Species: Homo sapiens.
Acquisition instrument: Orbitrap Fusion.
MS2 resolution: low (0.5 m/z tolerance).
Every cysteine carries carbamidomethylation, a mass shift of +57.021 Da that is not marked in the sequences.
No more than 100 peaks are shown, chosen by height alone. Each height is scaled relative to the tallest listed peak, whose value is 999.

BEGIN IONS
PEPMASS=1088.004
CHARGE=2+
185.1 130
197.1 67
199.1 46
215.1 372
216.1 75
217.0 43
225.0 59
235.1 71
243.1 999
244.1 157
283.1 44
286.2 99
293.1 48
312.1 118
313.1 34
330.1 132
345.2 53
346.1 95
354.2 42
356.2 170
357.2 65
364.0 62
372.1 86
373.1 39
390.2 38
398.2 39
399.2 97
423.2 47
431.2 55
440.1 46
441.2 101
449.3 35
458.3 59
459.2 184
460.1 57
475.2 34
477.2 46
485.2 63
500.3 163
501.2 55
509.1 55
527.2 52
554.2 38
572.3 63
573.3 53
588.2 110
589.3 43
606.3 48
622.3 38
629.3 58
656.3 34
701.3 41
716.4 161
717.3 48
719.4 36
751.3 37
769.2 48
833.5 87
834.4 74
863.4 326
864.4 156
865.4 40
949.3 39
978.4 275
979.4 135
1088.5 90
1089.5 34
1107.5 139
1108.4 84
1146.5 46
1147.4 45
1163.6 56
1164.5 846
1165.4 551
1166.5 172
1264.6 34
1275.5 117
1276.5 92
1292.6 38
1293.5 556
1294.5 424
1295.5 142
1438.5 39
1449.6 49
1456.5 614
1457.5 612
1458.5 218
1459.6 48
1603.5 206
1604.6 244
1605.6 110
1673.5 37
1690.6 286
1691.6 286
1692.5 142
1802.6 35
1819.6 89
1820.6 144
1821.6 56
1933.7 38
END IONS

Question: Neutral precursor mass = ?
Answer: The value is 2173.993 Da, the product of (m/z − 1.00728) and 2.

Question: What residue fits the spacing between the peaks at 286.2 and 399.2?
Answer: Here the gap is 113.0, a match for leucine or isoleucine (L/I) with its residue mass of 113.1.

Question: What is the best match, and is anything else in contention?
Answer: IEIESFYEGEDFSETLTR(+10)
How sure: confident

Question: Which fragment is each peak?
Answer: 185.1 (y1); 215.1 (a2); 225.0 (b2-18); 243.1 (b2); 286.2 (y2); 356.2 (b3); 399.2 (y3); 485.2 (b4); 500.3 (y4); 501.2 (y4+i); 572.3 (b5); 629.3 (y5); 701.3 (b6-18); 716.4 (y6); 717.3 (y6+i); 719.4 (b6); 863.4 (y7); 978.4 (y8); 979.4 (y8+i); 1107.5 (y9); 1108.4 (y9+i); 1146.5 (y10-18); 1164.5 (y10); 1165.4 (y10+i); 1275.5 (y11-18); 1293.5 (y11); 1294.5 (y11+i); 1456.5 (y12); 1457.5 (y12+i); 1459.6 (b12); 1603.5 (y13); 1604.6 (y13+i); 1690.6 (y14); 1691.6 (y14+i); 1819.6 (y15)

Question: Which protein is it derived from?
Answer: Endoplasmic reticulum chaperone BiP (HSPA5, P11021), residues 307 to 324.

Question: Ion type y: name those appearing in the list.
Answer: y1, y2, y3, y4, y5, y6, y7, y8, y9, y10, y11, y12, y13, y14 and y15.